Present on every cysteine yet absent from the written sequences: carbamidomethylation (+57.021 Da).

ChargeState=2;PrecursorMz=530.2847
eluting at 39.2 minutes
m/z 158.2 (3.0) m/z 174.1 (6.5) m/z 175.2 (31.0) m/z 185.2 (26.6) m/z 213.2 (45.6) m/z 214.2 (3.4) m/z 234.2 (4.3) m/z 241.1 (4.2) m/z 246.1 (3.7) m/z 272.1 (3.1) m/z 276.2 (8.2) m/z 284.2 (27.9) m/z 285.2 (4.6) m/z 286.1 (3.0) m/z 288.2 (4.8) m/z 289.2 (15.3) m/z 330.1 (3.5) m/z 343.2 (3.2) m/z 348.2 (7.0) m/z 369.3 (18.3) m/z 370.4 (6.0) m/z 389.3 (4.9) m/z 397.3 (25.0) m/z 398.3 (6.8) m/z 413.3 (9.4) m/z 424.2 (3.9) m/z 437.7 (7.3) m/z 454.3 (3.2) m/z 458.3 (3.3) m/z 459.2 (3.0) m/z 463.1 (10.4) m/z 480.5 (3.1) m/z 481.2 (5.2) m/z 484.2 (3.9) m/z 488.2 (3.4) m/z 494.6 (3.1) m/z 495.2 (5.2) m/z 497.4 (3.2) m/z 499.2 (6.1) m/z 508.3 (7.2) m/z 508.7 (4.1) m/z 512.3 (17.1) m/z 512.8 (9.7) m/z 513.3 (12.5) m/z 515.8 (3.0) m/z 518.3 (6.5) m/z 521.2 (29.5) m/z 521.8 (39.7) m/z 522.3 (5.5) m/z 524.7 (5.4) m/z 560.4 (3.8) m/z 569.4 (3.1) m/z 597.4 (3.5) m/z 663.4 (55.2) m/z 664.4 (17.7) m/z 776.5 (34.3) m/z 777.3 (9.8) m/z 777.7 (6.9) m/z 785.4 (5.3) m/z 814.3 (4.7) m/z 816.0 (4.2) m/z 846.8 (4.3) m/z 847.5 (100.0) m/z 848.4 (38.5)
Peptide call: VLAIEADNSK (prob. 99%)
Modified residues: none; Elemental formula: C45H78N12O17; Error: -5.6 ppm; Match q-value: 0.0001; Neutral mass: 1058.555 Da
Annotation: a2 185.2 | b2 213.2 | y2 234.2 | b3 284.2 | y3 348.2 | a4 369.3 | b4 397.3 | b4 M+1 398.3 | y4 463.1 | b5-H2O 508.3 | precursor-H2O^2+ 521.8 | a6 569.4 | b6 597.4 | y6 663.4 | y6 M+1 664.4 | y7 776.5 | y7 M+1 777.3 | y8 847.5 | y8 M+1 848.4

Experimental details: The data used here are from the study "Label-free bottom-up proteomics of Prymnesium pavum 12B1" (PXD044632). The specimen is from Prymnesium parvum. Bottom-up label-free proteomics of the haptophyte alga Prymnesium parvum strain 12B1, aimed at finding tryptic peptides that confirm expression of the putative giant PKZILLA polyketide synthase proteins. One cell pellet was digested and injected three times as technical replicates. The sample: strain: 12B1; material: lyophilized cell pellet; extract: tryptic peptides (urea/SDS lysate). Proteolysis was carried out with trypsin. The fragmentation method was CID, and the measurements were made on Orbitrap Fusion. Low-resolution MS/MS; allow 0.5 m/z on fragment masses.